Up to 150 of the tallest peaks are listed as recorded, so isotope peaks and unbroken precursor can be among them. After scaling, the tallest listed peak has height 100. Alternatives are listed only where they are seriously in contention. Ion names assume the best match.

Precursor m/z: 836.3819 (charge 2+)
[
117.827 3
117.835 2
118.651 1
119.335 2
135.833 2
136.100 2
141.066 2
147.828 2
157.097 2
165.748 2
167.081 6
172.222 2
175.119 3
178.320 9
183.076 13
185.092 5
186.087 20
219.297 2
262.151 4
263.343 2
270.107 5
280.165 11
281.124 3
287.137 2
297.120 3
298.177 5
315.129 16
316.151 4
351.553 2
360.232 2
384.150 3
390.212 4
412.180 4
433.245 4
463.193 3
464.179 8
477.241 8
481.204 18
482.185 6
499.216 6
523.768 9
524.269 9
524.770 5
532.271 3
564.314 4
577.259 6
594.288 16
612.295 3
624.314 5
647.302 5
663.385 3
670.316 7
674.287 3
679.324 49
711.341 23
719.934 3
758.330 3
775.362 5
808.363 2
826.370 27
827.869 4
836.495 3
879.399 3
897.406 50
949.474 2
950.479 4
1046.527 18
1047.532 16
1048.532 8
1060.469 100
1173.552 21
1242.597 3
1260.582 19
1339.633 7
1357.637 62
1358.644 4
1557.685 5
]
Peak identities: 157.097 = internal PS-CO | 167.081 = internal PS-H2O | 175.119 = y1 | 183.076 = b2-H2O | 185.092 = internal PS | 186.087 = internal AN | 262.151 = y2 | 280.165 = internal PSL-H2O | 287.137 = a3 | 297.120 = b3-H2O | 298.177 = internal PSL | 315.129 = b3 | 390.212 = y3 | 412.180 = b4 | 477.241 = y4 | 481.204 = b5-H2O | 482.185 = b5-NH3 | 499.216 = b5 | 594.288 = b6-H2O | 612.295 = b6 | 624.314 = y5 | 647.302 = internal PSLYAD | 670.316 = y12-H2O 2+ | 679.324 = y12 2+ | 711.341 = y6 | 758.330 = b7-NH3 | 775.362 = b7 | 808.363 = y7-H2O | 826.370 = y7 | 827.869 = precursor-NH3 2+ | 879.399 = y8-H2O | 897.406 = y8 | 1060.469 = y9 | 1173.552 = y10 | 1260.582 = y11 | 1339.633 = y12-H2O | 1357.637 = y12 | 1358.644 = y12 M+1
Peptide: [Acetyl]-SANPSLYADSFSQSR (0.99)
Molecular formula: C71H106N20O27 | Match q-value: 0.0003 | Neutral mass: 1670.749 Da | Residues the ladder does not order: S1-N3

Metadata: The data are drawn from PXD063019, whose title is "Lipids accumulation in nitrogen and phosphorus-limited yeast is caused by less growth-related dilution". Organisms in this study: Yarrowia lipolytica and Rhodotorula toruloides. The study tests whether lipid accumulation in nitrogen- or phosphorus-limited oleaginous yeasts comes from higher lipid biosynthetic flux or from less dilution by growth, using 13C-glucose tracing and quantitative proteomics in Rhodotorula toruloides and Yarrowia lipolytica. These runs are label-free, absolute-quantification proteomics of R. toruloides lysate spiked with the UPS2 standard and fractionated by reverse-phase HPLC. Experimental condition: strain: IFO0880; material: cells; method: label-free data-dependent acquisition, Orbitrap Fusion Lumos. The enzyme used for digestion was trypsin. These are HCD spectra.